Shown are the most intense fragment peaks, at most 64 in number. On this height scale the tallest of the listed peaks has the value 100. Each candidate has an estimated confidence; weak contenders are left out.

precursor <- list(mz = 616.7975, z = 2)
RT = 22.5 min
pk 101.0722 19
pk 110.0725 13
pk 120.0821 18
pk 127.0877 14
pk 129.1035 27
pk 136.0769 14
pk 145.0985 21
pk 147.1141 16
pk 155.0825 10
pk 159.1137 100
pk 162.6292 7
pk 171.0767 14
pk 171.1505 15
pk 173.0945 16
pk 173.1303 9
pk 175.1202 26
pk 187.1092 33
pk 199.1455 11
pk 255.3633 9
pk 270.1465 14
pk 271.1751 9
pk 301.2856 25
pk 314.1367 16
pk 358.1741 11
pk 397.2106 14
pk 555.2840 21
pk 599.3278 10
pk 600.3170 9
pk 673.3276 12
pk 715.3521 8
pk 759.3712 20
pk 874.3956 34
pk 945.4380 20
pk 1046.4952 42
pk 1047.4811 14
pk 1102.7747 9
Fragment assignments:
120.0821 → imm(F)
129.1035 → y1-H2O+
136.0769 → imm(Y)
145.0985 → int(TA-CO)
147.1141 → y1+
155.0825 → int(TA-H2O)
159.1137 → a2+
173.0945 → int(TA)
187.1092 → b2+
270.1465 → b3-H2O+
397.2106 → y3+
555.2840 → y5+
759.3712 → y7+
874.3956 → y8+
945.4380 → y9+
1046.4952 → y10+
Sequences that fit:
#1 SVTADGFSASYK - 99%
PTMs: none | Calculated monoisotopic mass: 1231.5721 Da | Precursor mass error: +6.8 ppm | Intensity explained: 62% | Cleavages seen: 7 of 11 | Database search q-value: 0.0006 | Precursor neutral mass: 1231.580 Da

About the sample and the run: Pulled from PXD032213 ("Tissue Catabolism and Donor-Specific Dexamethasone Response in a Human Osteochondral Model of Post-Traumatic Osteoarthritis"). Sampled organism(s): Homo sapiens. Recorded for this sample: material: explant culture medium; clinical group: normal (Collins grade 0-1); treatment: no treatment; time: pooled medium days 3-21; medium: low-glucose phenol red-free DMEM. Protein digestion was performed with trypsin. Data were collected with HCD fragmentation on Q Exactive HF-X.